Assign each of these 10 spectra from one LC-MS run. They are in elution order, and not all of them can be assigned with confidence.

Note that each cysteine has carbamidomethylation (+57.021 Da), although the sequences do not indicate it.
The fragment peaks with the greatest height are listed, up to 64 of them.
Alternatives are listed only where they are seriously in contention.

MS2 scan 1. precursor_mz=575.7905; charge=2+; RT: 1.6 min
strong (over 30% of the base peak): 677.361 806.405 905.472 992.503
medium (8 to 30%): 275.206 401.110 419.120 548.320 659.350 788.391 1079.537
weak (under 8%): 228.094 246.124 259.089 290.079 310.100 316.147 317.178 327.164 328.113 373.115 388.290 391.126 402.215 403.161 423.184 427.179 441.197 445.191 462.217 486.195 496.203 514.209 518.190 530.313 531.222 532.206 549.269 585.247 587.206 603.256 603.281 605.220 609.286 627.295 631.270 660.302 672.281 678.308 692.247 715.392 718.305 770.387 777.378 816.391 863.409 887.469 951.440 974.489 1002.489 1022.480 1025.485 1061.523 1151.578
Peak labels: {"y6": 806.405, "y5": 677.361, "y8": 992.503, "y7": 905.472, "y6-H2O": 788.391, "y4": 548.320, "int. EEC": 419.120, "y9": 1079.537, "int. EEC-H2O": 401.110, "y2": 275.206, "y5-H2O": 659.350, "y8-H2O": 974.489, "y3": 388.290, "int. VEEC": 518.190, "y9-H2O": 1061.523, "int. EECI": 532.206, "int. SVEE": 445.191, "b3-H2O": 228.094, "int. EC": 290.079, "y7-H2O": 887.469, "int. CIK": 402.215, "int. EE": 259.089, "int. SVE": 316.147, "b4-H2O": 327.164, "b6-H2O": 585.247, "b6": 603.256, "int. ECI": 403.161, "y4-H2O": 530.313}
Suggested sequence: ASSVEECIKK
Confidence in the match: secure
Other possibilities: none found
Formula: C47H83N13O18S
Neutral mass: 1149.566 Da

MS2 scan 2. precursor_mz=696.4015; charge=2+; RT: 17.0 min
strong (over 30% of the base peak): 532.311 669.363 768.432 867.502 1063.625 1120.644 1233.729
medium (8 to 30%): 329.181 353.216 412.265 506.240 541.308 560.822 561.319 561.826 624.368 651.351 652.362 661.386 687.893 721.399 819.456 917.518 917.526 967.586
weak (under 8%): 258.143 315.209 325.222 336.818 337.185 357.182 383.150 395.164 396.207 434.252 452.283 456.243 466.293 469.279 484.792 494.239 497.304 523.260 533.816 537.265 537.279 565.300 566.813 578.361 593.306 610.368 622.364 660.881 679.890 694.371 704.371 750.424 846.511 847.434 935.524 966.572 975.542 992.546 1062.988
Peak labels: {"y6": 768.432, "y7": 867.502, "y10": 1120.644, "y11": 1233.729, "y9": 1063.625, "y9^2+": 532.311, "y5": 669.363, "y4": 541.308, "y5-H2O": 651.351, "y12-NH3^2+": 652.362, "precursor-NH3^2+": 687.893, "b4": 329.181, "y10^2+ isotope": 561.319, "b7": 624.368, "y10^2+": 560.822, "int. GPVV": 353.216, "y3": 412.265, "y8": 966.572, "int. VVQE": 456.243, "y12^2+": 660.881, "y7^2+": 434.252, "int. QEHK": 523.260, "int. QEH": 395.164, "y6-H2O": 750.424, "int. SLG": 258.143}
Suggested sequence: ASLGPVVVQEHKK
Confidence in the match: secure
Other possibilities: none found
Formula: C62H106N18O18
Neutral mass: 1390.788 Da

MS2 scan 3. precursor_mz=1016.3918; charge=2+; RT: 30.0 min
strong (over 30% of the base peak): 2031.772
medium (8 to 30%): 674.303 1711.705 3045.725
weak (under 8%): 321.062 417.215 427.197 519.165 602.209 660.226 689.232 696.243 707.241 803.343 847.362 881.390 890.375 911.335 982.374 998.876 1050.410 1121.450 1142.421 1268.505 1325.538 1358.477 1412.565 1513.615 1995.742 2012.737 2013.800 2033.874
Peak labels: {"precursor": 2031.772, "y16": 1711.705, "y6": 674.303, "b9": 982.374, "y8": 890.375, "b8": 911.335, "y10": 1121.450, "y12": 1325.538, "b12": 1358.477, "y16-H2O^2+": 847.362, "y13": 1412.565, "y7": 803.343, "b6-H2O": 689.232, "y9": 1050.410, "b4": 519.165, "b6": 707.241, "y11": 1268.505, "y14": 1513.615, "b5-H2O": 602.209, "b10": 1142.421, "y4": 417.215}
Suggested sequence: CCPTTSGFACSEPCGQGR
Confidence in the match: secure
Other possibilities: none found
Formula: C78H122N26O30S4
Neutral mass: 2030.769 Da

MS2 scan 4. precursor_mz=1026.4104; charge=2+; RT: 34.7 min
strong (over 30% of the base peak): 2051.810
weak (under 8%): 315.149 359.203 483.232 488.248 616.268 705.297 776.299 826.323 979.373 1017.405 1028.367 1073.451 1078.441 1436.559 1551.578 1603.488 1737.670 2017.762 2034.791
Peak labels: {"precursor": 2051.810, "precursor-H2O^2+": 1017.405, "y8": 979.373, "b5": 616.268, "y3": 359.203, "y6": 705.297, "y16": 1737.670, "y14^2+": 776.299, "y9": 1078.441, "y14": 1551.578, "b10": 1073.451, "y4": 488.248, "b4-H2O": 483.232, "y13": 1436.559, "b2": 315.149}
Suggested sequence: WQSVDGGDEVCNGCEPSR
Confidence in the match: probable
Other possibilities: none found
Formula: C81H122N26O33S2
Neutral mass: 2050.806 Da

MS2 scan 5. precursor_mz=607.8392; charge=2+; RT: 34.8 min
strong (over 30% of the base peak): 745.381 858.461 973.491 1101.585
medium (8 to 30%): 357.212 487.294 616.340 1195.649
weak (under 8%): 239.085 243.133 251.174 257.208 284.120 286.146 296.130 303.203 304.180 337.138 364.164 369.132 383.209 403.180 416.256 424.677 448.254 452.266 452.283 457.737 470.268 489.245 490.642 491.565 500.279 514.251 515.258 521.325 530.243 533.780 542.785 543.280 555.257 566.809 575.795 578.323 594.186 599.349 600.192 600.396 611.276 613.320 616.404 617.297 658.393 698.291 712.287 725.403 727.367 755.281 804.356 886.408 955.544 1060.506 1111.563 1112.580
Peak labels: {"y8": 973.491, "y9": 1101.585, "y6": 745.381, "y7": 858.461, "y5": 616.340, "y4": 487.294, "b3": 357.212, "y6-H2O": 727.367, "y4-NH3": 470.268, "y9-NH3^2+": 542.785, "y3": 416.256, "int. LE": 243.133, "y2-NH3": 286.146, "b4-H2O": 452.283}
Suggested sequence: IKDLEEALQR
Confidence in the match: secure
Other possibilities: none found
Formula: C52H91N15O18
Neutral mass: 1213.664 Da

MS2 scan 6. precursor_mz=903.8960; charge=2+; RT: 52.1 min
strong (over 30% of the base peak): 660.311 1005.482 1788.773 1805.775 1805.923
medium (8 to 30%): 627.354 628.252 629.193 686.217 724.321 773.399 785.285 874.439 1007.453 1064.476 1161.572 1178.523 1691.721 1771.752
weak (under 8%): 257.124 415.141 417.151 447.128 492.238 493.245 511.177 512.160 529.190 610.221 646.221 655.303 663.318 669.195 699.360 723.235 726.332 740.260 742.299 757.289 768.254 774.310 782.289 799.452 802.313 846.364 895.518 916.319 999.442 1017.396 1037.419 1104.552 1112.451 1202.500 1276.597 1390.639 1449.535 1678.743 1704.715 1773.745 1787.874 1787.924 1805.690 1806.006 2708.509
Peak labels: {"y5": 660.311, "y8": 1005.482, "y7": 874.439, "b7-NH3": 785.285, "y6": 773.399, "b6-NH3": 686.217, "b5-NH3": 629.193, "y10": 1161.572, "y11": 1276.597, "b7": 802.313, "b3": 417.151, "y9": 1104.552, "y12": 1390.639, "b2": 257.124, "b8-NH3": 916.319, "y14": 1678.743, "int. CNDG": 447.128, "b5": 646.221}
Suggested sequence: QQCNDGVMTLPECVR
Confidence in the match: secure
Other possibilities: none found
Formula: C71H119N23O26S3
Neutral mass: 1805.777 Da

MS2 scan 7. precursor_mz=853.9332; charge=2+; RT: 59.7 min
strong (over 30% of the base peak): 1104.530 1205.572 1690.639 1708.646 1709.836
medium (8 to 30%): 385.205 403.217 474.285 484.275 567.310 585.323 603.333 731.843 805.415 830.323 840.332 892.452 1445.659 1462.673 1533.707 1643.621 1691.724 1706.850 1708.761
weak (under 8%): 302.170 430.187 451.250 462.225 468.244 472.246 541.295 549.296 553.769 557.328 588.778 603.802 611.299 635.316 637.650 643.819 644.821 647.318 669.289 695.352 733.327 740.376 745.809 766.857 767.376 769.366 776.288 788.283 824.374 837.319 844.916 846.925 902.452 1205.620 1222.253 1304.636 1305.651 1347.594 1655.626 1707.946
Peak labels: {"y10": 1104.530, "y11": 1205.572, "b5-H2O": 484.275, "b6": 603.333, "b6-H2O": 585.323, "y8": 892.452, "precursor": 1706.850, "b4-H2O": 385.205, "y7": 805.415, "b4": 403.217, "precursor-H2O^2+": 844.916, "y4": 462.225, "b3": 302.170, "b9": 902.452, "y12": 1304.636, "y12-H2O^2+": 643.819}
Suggested sequence: STLTVTPDSPVFTGER
Confidence in the match: probable
Other possibilities: none found
Formula: C74H119N19O27
Neutral mass: 1705.852 Da

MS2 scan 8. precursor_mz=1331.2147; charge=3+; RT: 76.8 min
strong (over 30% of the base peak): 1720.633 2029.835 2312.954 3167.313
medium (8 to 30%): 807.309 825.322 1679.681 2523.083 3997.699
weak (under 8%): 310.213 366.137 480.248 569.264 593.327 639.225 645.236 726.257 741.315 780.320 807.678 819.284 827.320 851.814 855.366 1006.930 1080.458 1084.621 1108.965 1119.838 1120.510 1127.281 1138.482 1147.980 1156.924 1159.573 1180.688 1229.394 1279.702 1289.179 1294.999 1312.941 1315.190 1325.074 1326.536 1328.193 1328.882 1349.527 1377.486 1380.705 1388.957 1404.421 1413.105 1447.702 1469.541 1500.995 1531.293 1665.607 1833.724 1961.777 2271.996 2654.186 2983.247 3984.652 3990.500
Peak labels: {"y21": 2312.954, "y15": 1720.633, "y29": 3167.313, "y18": 2029.835, "b6": 825.322, "y23": 2523.083, "b14": 1679.681, "b6-H2O": 807.309, "b20": 2271.996, "int. PGEPVI": 593.327, "y7": 741.315, "b4": 639.225, "b12": 1469.541, "y5": 569.264, "int. PVI": 310.213, "y27": 2983.247, "y21-H2O^2+": 1147.980, "y15-H2O^2+": 851.814, "b5": 726.257}
Suggested sequence: WEYCSVPSCGDQPIPGEPVIPDGEECYEGDGSSYR
Confidence in the match: probable
Other possibilities: none found
Formula: C170H243N43O63S3
Neutral mass: 3990.622 Da

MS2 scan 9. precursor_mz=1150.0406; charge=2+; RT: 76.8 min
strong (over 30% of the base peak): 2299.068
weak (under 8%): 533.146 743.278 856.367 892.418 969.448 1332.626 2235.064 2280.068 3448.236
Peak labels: {"precursor": 2299.068, "b8": 969.448, "b7": 856.367, "b4": 533.146, "b6": 743.278}
Suggested sequence: CPDCPILLPLNDPNGLESM[Oxidation]K
Confidence in the match: uncertain
Other possibilities: none found
Neutral mass: 2298.067 Da

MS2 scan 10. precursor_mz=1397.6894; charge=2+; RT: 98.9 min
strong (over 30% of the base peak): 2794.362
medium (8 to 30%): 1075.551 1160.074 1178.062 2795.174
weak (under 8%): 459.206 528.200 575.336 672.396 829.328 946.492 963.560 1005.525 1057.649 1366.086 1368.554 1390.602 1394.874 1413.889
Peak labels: {"y5": 575.336, "y6": 672.396, "y8": 1005.525, "b8": 946.492}
Suggested sequence: IFTDNLLEQPCPDVFWFPVLSEK
Confidence in the match: outside chance
Other possibilities: IFTDNILEQPCPDVFWFPVLSEK - outside chance
Neutral mass: 2793.364 Da

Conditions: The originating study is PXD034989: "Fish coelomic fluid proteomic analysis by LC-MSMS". Peptides were generated by digestion with trypsin. These spectra were measured on timsTOF Pro.